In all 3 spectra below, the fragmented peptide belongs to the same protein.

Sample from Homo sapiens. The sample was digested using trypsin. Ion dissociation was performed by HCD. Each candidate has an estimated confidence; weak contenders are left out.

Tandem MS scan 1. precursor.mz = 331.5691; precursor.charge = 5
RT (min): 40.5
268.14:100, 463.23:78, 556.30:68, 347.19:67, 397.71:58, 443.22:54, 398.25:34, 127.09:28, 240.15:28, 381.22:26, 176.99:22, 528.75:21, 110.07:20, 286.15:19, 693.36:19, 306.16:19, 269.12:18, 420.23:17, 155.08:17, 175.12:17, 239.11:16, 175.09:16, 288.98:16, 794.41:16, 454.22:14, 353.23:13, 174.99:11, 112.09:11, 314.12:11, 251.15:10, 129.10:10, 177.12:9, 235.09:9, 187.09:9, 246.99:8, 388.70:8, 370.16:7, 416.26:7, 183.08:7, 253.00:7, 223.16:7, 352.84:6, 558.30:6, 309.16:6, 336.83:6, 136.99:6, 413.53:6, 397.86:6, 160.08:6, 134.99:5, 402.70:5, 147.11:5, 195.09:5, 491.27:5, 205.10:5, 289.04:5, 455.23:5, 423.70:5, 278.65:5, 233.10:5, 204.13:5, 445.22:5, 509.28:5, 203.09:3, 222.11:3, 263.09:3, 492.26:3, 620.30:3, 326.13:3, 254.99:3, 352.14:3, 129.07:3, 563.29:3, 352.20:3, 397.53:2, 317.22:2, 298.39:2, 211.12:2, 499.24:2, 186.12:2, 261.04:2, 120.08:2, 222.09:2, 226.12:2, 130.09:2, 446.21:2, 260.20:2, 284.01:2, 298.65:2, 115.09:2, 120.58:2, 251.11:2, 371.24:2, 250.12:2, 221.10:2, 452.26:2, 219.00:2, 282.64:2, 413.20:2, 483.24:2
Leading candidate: ERLQAMMTHLHMR, probability 0.99
Ion assignments: b2-H2O = 268.14 | y7^2 = 463.23 | y4 = 556.30 | y5^2 = 347.19 | y6^2 = 397.71 | y3 = 443.22 | int RLQ = 398.25 | b3-H2O = 381.22 | y8^2 = 528.75 | imm. H = 110.07 | b2 = 286.15 | y5 = 693.36 | y2 = 306.16 | y1 = 175.12 | int TH = 239.11 | int AM-CO = 175.09 | y6 = 794.41 | y7-H2O^2 = 454.22 | imm. R-NH3 = 112.09 | int HL = 251.15 | int MM-CO = 235.09 | y6-H2O^2 = 388.70 | int MTH = 370.16 | int HL-CO = 223.16 | y8^3 = 352.84 | y7^3 = 309.16 | int MT-CO = 205.10 | y4^2 = 278.65 | int MT = 233.10 | b4-H2O = 509.28 | int AM = 203.09 | y3^2 = 222.11 | int MM = 263.09 | int MTH-H2O = 352.14 | int THL = 352.20 | int TH-CO = 211.12 | a3 = 371.24 | int TH-H2O = 221.10 | int MTHL = 483.24

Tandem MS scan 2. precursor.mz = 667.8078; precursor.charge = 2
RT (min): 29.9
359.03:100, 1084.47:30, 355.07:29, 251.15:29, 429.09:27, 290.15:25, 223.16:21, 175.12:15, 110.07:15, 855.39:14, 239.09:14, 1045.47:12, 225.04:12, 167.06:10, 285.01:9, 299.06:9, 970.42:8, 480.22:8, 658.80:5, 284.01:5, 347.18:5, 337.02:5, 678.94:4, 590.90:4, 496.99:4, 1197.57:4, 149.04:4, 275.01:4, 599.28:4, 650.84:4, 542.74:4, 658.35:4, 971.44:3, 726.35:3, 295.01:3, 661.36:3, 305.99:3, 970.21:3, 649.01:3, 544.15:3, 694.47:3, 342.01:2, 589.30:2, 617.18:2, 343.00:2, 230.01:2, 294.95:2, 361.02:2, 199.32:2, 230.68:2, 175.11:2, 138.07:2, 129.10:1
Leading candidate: HLNN[+0.9840]EHALDDR, probability 0.99
Ion assignments: y9 = 1084.47 | b2 = 251.15 | y2 = 290.15 | a2 = 223.16 | y1 = 175.12 | imm. H = 110.07 | y7 = 855.39 | b9 = 1045.47 | y8 = 970.42 | b4 = 480.22 | parent-H2O^2 = 658.80 | b3-H2O = 347.18 | y10^2 = 599.28 | y9^2 = 542.74 | y6 = 726.35 | y5 = 589.30

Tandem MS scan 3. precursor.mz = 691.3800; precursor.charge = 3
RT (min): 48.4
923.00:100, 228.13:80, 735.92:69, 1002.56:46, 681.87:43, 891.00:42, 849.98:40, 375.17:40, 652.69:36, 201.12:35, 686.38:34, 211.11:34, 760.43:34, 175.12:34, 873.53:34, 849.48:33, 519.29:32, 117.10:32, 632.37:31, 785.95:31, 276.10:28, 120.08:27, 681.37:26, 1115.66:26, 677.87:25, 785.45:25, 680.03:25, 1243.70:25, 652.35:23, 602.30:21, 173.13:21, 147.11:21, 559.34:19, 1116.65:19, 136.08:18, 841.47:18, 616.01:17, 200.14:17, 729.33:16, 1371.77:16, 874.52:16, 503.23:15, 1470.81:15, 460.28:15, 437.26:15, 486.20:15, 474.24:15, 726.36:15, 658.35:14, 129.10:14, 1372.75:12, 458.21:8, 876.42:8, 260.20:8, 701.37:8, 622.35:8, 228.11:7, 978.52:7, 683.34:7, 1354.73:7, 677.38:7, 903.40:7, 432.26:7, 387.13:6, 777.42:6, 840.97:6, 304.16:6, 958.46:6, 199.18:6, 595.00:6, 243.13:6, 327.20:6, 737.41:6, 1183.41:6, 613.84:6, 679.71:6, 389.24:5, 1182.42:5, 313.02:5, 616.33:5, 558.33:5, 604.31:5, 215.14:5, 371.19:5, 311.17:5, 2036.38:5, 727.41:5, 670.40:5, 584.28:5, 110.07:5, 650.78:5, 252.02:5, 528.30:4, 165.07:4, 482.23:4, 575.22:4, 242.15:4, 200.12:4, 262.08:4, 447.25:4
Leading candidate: VQM[+15.9949]QVVQQLEIQLSKER, probability 0.99
Ion assignments: y15^2 = 923.00 | b2 = 228.13 | y12^2 = 735.92 | y8 = 1002.56 | y15-CH4SO^2 = 891.00 | y14^2 isotope = 849.98 | b3 = 375.17 | int LS = 201.12 | y11^2 = 686.38 | b2-NH3 = 211.11 | y6 = 760.43 | y1 = 175.12 | y14^2 = 849.48 | y4 = 519.29 | y5 = 632.37 | y13^2 isotope = 785.95 | int QM[+15.9949] = 276.10 | y11-NH3^2 = 677.87 | y13^2 = 785.45 | y10 = 1243.70 | b5 = 602.30 | int LS-CO = 173.13 | a2 = 200.14 | y11 = 1371.77 | b4 = 503.23 | y12 = 1470.81 | y7^2 = 437.26 | b4-NH3 = 486.20 | int M[+15.9949]QVV = 474.24 | y16^3 = 658.35 | b6 = 701.37 | y10^2 = 622.35 | y16-NH3^2 = 978.52 | y11-NH3 = 1354.73 | y11-H2O^2 = 677.38 | y3 = 432.26 | y14-NH3^2 = 840.97 | y2 = 304.16 | int LE = 243.13 | int QVV = 327.20 | y10-NH3^2 = 613.84 | y9^2 = 558.33 | int LE-CO = 215.14 | int QLE = 371.19 | b3-CH4SO = 311.17 | y12-NH3^2 = 727.41 | int QL = 242.15

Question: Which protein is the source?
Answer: Forkhead box protein P2 (FOXP2, O15409).

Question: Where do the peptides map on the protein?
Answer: HLNNEHALDDR (366-376), VQMQVVQQLEIQLSKER (383-399), ERLQAMMTHLHMR (400-412).

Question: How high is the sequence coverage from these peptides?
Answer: Residue count: 41 covered of 715 total (6%).